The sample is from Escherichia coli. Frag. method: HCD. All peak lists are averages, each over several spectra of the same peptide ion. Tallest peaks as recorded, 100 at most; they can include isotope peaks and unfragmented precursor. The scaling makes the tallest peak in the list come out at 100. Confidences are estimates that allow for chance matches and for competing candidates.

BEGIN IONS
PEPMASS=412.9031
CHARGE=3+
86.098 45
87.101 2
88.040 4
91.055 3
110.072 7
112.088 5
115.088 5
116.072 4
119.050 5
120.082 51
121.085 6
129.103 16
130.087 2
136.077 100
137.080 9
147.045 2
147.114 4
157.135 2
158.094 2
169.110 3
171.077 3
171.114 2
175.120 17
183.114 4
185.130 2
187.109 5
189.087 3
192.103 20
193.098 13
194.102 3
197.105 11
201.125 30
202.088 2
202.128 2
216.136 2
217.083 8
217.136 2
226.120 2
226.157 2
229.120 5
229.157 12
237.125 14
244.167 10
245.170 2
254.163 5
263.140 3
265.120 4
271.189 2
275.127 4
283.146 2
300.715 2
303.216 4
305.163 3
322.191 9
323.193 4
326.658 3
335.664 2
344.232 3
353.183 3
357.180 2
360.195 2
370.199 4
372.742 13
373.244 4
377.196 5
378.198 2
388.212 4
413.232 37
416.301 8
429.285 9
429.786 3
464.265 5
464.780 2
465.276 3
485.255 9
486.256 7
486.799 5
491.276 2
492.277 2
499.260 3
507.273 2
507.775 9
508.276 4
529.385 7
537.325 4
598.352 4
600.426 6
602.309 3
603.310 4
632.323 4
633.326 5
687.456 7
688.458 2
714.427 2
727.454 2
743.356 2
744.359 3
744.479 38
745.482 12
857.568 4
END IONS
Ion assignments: y1 +R 175.120 | y2 +K 303.216 | y3 +L 416.301 | y4 +L 529.385 | y5 +A 600.426 | y5^2+ 300.715 | y6 +S 687.456 | y6^2+ 344.232 | y7 +G 744.479 | y7^2+ 372.742 | y8 +I 857.568 | y8^2+ 429.285 | y9^2+ +D 486.799 | y10^2+ +T 537.325 | b2 +YT 265.120 | y1-NH3 158.094 | y7-NH3 727.454 | a2 237.125 | int. AL-CO 157.135 | int. IG 171.114 | int. AL 185.130 | int. TD-CO 189.087 | int. DI-CO 201.125 | int. TD 217.083 | int. DI 229.120 | imm L/I 86.098 | imm D 88.040 | imm R-NH3 112.088 | imm Y 136.077 | imm L/I isotope 87.101 | imm Y isotope 137.080 | int. DI-CO isotope 202.128 | y7^2+ isotope 373.244 | y8^2+ isotope 429.786 | y6 isotope 688.458 | y7 isotope 745.482
Interpretation: YTDIGSALLKR
Confidence: 99%
Mods: none | Chemical formula: C55H93N15O17 | Theoretical neutral mass: 1235.6874 Da | Matched intensity: 51% | Protein match: Endoglucanase (bcsZ, P37651) | Position in protein: 137-147 | Protein's organism: Escherichia coli | Stretches of unproven order: none